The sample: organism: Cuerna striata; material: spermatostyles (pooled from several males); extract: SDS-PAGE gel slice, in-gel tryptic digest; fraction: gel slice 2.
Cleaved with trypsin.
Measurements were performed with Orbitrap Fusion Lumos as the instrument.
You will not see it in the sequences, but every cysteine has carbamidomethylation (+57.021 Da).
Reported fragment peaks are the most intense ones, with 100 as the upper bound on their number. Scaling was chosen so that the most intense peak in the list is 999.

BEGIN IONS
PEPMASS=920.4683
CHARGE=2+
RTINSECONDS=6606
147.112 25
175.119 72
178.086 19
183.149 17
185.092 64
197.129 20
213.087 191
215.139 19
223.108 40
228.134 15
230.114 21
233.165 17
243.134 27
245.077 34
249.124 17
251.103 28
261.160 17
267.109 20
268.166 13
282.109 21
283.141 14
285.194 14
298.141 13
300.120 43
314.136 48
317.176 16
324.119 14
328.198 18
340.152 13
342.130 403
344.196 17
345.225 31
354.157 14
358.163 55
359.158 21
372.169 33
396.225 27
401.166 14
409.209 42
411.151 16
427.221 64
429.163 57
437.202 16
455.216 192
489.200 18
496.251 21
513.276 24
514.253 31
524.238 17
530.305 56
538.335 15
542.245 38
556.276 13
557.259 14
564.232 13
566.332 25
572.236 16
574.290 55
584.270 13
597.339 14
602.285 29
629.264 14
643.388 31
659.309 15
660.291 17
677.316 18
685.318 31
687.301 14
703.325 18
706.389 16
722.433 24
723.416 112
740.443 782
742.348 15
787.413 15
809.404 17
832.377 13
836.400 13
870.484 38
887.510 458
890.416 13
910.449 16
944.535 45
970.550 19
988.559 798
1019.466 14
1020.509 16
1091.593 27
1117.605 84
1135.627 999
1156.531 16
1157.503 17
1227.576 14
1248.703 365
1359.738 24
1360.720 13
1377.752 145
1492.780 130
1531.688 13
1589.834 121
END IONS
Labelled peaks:
y1 +R	175.119
y3 +GI	345.225
y5 +GQ	530.305
y6 +L	643.388
y7 +P	740.443
y8 +F	887.510
y9 +T	988.559
y10 +F	1135.627
y11 +L	1248.703
y12 +E	1377.752
y13 +D	1492.780
y14 +P	1589.834
b2 +YS	251.103
y3-NH3	328.198
y5-NH3	513.276
y7-NH3	723.416
y8-NH3	870.484
y9-H2O	970.550
y12-H2O	1359.738
y12-NH3	1360.720
b6-H2O	687.301
a2	223.108
internal SP	185.092
internal PD	213.087
internal EL-CO	215.139
internal LF-CO	233.165
internal EL	243.134
internal DE	245.077
internal FT	249.124
internal LF	261.160
internal PLG	268.166
internal SPD-H2O	282.109
internal SPD	300.120
internal PDE-H2O	324.119
internal DEL-H2O	340.152
internal PDE	342.130
internal DEL	358.163
internal PLGQ	396.225
internal SPDE	429.163
internal PDEL	455.216
internal PLGQGI	566.332
internal PDELF	602.285
Suggested sequence: YSPDELFTFPLGQGIR
Reliability: very strong
Calculated mass: 1838.9203 Da; Bond coverage: 12 of 15; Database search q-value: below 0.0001; Measured neutral mass: 1838.922 Da